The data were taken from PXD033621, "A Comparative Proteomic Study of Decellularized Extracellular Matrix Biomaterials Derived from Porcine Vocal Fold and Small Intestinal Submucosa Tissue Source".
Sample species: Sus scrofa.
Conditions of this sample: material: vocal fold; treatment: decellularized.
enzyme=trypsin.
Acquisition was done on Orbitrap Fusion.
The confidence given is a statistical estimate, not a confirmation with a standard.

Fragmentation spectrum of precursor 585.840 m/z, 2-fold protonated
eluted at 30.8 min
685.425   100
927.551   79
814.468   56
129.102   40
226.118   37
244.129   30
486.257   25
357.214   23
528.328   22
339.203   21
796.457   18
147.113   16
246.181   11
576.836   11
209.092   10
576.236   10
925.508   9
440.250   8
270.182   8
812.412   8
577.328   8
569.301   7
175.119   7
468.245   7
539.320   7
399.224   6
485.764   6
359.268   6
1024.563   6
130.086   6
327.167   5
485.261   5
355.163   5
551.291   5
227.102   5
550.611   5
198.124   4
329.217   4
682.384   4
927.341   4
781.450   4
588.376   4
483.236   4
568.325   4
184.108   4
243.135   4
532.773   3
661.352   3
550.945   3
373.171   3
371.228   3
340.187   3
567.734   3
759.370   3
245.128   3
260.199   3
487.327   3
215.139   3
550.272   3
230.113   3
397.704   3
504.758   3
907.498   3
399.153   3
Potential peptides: {"DKLEPTQIVK": 0.99}
Mods: none; Formula: C52H91N13O17; Cleavages seen: 9 of 9; Source protein: BPI fold containing family B member 1 (BPIFB1, A0A4X1T1S8); Neutral mass: 1169.665 Da; Cleavage: one end was not made by the enzyme; Stretches of unproven order: none
Fragment matches: {"y1": 147.113, "y2": 246.181, "y3": 359.268, "y4": 487.327, "y5": 588.376, "y6": 685.425, "y7": 814.468, "y8": 927.551, "y9^2": 528.328, "b2": 244.129, "b3": 357.214, "b4": 486.257, "b7": 812.412, "b8": 925.508, "b9": 1024.563, "y1-18": 129.102, "y1-17": 130.086, "y7-18": 796.457, "y7-17^2": 399.224, "b2-18": 226.118, "b2-17": 227.102, "b3-18": 339.203, "b3-17": 340.187, "b4-18": 468.245, "b7-18^2": 397.704, "b8-18": 907.498, "a3": 329.217, "p-18^2": 576.836, "p-17^2": 577.328, "internal LE-28": 215.139, "internal TQ": 230.113, "internal LE": 243.135, "internal PTQ": 327.167, "internal KLE": 371.228, "internal PTQI": 440.250, "internal PTQIV": 539.320}